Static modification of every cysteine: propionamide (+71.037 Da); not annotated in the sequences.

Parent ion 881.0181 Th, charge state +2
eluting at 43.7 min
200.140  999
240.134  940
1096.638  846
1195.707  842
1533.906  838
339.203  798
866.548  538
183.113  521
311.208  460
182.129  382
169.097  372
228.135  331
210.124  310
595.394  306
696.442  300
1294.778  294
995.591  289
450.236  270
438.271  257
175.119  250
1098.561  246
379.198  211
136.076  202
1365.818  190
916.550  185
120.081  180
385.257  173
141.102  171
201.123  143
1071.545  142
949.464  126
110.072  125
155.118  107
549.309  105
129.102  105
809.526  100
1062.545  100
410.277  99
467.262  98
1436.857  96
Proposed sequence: QVPAAVVTEGITPLPIR
Confidence: 0.99
Elemental formula: C80H137N21O23
Calculated monoisotopic mass: 1760.0196 Da
Error: +1.2 ppm
Explained intensity: 81%
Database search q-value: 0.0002
Measured neutral mass: 1760.022 Da
Residues the ladder does not order: Q1-V2, P13-L14, P15-I16
Fragment matches:
200.140  999 a2
240.134  940 int(PAA)
1096.638  846 y10
1195.707  842 y11
1533.906  838 y15
339.203  798 int(VPAA)
866.548  538 y8
183.113  521 int(VT-H2O)
311.208  460 unknown
182.129  382 unknown
169.097  372 int(PA)
228.135  331 b2
210.124  310 b2-H2O
595.394  306 y5
696.442  300 y6
1294.778  294 y12
995.591  289 y9
450.236  270 b5-NH3
438.271  257 int(PAAVV)
175.119  250 y1
1098.561  246 unknown
379.198  211 b4-NH3
136.076  202 unknown
1365.818  190 y13
916.550  185 unknown
120.081  180 unknown
385.257  173 y3
141.102  171 int(PA-CO)
201.123  143 int(VT)
1071.545  142 unknown
949.464  126 unknown
110.072  125 unknown
155.118  107 unknown
549.309  105 b6-NH3
129.102  105 unknown
809.526  100 y7
1062.545  100 unknown
410.277  99 unknown
467.262  98 b5
1436.857  96 y14

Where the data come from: The sample was digested using trypsin. MS instrument: Q Exactive.